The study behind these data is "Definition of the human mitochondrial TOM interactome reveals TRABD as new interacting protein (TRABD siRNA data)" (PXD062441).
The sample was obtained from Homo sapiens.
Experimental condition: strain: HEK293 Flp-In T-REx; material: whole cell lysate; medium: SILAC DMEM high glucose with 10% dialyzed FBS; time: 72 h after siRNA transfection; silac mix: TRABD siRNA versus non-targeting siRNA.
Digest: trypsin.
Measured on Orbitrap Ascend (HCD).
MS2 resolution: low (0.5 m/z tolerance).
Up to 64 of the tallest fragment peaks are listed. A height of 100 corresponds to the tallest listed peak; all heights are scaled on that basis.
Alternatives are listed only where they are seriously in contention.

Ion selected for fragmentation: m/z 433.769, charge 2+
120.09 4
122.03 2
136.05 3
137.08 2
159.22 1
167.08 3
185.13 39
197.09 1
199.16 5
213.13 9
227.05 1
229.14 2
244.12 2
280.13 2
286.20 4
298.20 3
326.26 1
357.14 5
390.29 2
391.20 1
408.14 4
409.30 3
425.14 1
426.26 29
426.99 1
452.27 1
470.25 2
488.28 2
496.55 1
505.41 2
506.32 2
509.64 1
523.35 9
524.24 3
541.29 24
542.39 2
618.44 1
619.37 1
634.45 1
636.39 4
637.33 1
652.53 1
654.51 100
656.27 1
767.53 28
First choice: VLLDQLR[Label:13C(6)15N(4)]
Posterior probability: 99%
Modifications: a heavy SILAC label on R7
Elemental formula: C32[13C]6H69N7[15N]4O11
Theoretical neutral mass: 865.5261 Da
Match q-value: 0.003
From protein: Adipocyte plasma membrane-associated protein (APMAP, Q9HDC9)
Residues: 251-257
Taxon: Homo sapiens
Order not shown by the fragments: Q5-R7
Peak labels: y3 426.26; y4 541.29; y5 654.51; y6 767.53; b2 213.13; y1-H2O 167.08; y2-H2O 280.13; y4-H2O 523.35; y5-H2O 636.39; y1 or a2 185.13; y4 M+1 542.39